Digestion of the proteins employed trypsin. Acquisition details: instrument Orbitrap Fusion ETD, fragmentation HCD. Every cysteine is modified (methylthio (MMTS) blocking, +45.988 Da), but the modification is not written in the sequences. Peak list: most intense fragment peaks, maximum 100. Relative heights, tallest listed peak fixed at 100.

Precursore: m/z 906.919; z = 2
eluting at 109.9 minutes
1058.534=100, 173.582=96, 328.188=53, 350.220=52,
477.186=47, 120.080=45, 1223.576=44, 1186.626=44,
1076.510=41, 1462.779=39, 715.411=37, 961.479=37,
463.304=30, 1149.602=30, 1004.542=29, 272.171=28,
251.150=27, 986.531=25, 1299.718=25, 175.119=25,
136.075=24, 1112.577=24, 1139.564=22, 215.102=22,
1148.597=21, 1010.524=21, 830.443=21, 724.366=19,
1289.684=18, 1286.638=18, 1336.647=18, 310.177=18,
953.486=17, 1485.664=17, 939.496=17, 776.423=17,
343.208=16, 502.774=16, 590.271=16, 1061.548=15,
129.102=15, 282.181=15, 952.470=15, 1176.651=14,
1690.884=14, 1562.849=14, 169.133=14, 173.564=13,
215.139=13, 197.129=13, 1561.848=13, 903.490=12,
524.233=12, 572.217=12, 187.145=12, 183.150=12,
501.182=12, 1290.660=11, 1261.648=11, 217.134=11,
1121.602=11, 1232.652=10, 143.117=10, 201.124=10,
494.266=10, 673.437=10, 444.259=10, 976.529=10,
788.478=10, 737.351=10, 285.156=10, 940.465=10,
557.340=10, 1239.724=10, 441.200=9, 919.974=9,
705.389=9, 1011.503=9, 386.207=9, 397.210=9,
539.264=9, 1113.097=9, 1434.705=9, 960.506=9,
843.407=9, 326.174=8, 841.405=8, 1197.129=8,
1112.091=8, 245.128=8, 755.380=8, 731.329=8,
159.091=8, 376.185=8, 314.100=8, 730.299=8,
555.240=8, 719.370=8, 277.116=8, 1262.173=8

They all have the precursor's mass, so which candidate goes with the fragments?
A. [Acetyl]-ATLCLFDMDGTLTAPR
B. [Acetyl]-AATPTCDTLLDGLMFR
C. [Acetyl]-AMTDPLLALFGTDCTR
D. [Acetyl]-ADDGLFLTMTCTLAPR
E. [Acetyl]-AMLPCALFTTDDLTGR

The peptide is [Acetyl]-ATLCLFDMDGTLTAPR (A). Count of matched b and y ions: 16 for A, 1 for B, 1 for C, 4 for D and 1 for E.

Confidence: secure, 99%
Interpreted peaks: y1 (175.119); y2 (272.171); y3 (343.208); y4 (444.259); y5 (557.340); y7 (715.411); y8 (830.443); y9 (961.479); y10 (1076.510); y11 (1223.576); y12 (1336.647); y13 (1485.664); b2 (215.102); b3 (328.188); b4 (477.186); b5 (590.271); y15-H2O²⁺ (841.405); b3-H2O (310.177); int. LFD (376.185); immonium F (120.080)